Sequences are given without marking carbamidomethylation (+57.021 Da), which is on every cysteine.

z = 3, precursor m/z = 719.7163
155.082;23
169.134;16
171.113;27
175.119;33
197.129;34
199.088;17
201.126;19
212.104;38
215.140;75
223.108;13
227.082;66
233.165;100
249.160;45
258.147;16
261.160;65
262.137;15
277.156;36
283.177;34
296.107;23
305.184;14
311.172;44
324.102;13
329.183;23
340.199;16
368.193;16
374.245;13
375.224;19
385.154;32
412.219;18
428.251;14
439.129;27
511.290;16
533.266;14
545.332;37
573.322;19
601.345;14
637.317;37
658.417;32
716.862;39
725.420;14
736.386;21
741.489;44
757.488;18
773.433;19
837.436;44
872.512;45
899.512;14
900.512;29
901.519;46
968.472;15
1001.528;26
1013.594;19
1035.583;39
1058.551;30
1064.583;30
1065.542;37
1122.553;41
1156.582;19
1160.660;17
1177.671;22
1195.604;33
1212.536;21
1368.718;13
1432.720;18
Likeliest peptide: VASAVTPVPGGVGPMTVAM[+15.9949]LMR, 0.55 or VASAVTPVPGGVGPMTVAMLM[+15.9949]R, 0.40
Peak assignments, assuming the first:
171.113 → b(2)
175.119 → y(1)
212.104 → int PGG
258.147 → b(3)
311.172 → b(4)-H2O
329.183 → b(4)
368.193 → int PGGVG
428.251 → b(5)
511.290 → b(6)-H2O
533.266 → y(9) 2+
573.322 → y(5)-CH4SO
637.317 → y(5)
716.862 → y(14) 2+
725.420 → b(8)
736.386 → y(6)
773.433 → y(7)-CH4SO
837.436 → y(7)
968.472 → y(8)
1001.528 → y(9)-CH4SO
1035.583 → b(12)
1058.551 → y(10)-CH4SO
1122.553 → y(10)
1368.718 → y(14)-CH4SO
1432.720 → y(14)
Likely also present: EICYDVLGLLDK (2+, m/z 719.37): y(3) 375.224, y(5) 545.332, y(6) 658.417, y(7) 757.488, y(8) 872.512, y(10) 1195.604

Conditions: Sampled organism(s): Bombyx mori. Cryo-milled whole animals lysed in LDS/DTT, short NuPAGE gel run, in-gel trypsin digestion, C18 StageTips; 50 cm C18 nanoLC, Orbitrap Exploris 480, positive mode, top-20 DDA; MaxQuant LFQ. Conditions of this sample: material: whole animal; time: pupa, day 3 post-pupation; stage: pupa. Proteolysis was carried out with trypsin. Acquisition: HCD on Orbitrap Exploris 480.